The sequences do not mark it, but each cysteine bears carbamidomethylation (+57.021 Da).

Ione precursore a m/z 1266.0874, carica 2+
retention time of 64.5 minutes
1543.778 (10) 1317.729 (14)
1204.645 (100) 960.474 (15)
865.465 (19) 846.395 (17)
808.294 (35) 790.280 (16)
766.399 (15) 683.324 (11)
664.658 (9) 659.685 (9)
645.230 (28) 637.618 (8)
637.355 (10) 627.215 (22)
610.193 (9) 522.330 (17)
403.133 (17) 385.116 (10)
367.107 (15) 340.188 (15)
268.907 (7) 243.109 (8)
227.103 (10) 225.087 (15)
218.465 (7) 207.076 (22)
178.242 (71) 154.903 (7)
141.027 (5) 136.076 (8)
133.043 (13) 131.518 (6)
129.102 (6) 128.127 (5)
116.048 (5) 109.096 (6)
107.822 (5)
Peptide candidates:
1) [Acetyl]-EACNQYYENIPEIVEDYLVK 40%
2) another sequence or form 60%
Neutral mass: 2530.160 Da
Explained peaks: 1204.645: y10, 808.294: b6, 645.230: b5, 627.215: b5-H2O, 865.465: y7, 522.330: y4, 790.280: b6-H2O, 340.188: internal IPE, 225.087: b2-H2O, 766.399: y6, 1317.729: y11, 133.043: Imm-C(cam), 683.324: internal PEIVED, 227.103: internal PE, 1543.778: y13-NH3, 637.355: y5, 385.116: b3-H2O, 136.076: Imm-Y, 243.109: internal NQ, 129.102: y1-H2O

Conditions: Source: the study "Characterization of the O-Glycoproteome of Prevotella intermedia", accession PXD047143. Taxon: Prevotella intermedia ATCC 25611 = DSM 20706. Enzyme used for proteolysis: trypsin. The instrument was Orbitrap Fusion Lumos, and the fragmentation method was HCD.